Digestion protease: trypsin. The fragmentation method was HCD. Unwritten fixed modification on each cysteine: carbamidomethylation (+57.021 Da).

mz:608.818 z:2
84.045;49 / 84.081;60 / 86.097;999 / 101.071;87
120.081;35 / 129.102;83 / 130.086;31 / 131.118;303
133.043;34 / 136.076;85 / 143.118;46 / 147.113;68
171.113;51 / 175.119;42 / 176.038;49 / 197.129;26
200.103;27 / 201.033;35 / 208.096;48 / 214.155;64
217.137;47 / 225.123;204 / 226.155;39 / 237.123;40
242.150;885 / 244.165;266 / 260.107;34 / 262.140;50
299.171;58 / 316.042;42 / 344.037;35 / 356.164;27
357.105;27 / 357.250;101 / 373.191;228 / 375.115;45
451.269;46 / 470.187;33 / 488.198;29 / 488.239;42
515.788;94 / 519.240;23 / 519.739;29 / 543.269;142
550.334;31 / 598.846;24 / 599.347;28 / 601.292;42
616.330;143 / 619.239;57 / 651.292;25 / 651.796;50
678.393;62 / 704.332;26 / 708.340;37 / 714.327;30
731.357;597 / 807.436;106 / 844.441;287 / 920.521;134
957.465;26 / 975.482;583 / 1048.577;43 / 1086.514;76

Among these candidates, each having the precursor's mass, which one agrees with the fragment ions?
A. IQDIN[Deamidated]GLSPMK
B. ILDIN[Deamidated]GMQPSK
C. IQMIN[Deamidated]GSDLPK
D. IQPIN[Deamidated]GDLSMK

Choose C, IQMIN[Deamidated]GSDLPK.

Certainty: very strong
Annotation: 84.045 (immonium Q-NH3), 84.081 (immonium K-NH3), 86.097 (immonium L/I), 101.071 (immonium Q), 129.102 (y(1)-H2O), 130.086 (y(1)-NH3), 147.113 (y(1)), 214.155 (a(2)), 225.123 (b(2)-NH3), 226.155 (y(2)-H2O), 242.150 (b(2)), 244.165 (y(2)), 260.107 (int QM), 356.164 (b(3)-NH3), 357.250 (y(3)), 373.191 (b(3)), 375.115 (int N[Deamidated]GSD), 488.239 (y(9)^2), 543.269 (y(10)-H2O^2), 616.330 (y(6)), 714.327 (y(7)-NH3), 731.357 (y(7)), 844.441 (y(8)), 957.465 (y(9)-H2O), 975.482 (y(9)), 1086.514 (y(10)-NH3)